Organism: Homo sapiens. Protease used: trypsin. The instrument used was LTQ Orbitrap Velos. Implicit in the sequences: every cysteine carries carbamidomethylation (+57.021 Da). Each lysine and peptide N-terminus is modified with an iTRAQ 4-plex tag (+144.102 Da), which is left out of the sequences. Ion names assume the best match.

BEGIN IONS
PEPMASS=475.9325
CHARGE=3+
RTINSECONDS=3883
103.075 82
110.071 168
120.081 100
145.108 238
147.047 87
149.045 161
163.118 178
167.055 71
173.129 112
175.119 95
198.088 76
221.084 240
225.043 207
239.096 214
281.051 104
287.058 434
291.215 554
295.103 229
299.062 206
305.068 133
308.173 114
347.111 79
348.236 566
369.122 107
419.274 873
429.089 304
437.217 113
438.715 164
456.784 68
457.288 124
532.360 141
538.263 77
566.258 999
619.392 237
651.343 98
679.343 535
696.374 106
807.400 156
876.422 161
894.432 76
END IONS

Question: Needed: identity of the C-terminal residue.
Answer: K, that is, lysine.

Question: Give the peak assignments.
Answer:
mz,ion
145.108,tag ion
291.215,y1
308.173,b1
348.236,y2
419.274,y3
437.217,b2
532.360,y4
538.263,a3
566.258,b3
619.392,y5
651.343,a4
679.343,b4
807.400,b5
876.422,b6-18
894.432,b6

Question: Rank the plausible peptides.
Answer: YEELQSLAGK [0.99]

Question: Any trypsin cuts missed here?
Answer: Zero missed sites.

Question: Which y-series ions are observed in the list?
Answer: y1, y2, y3, y4 and y5.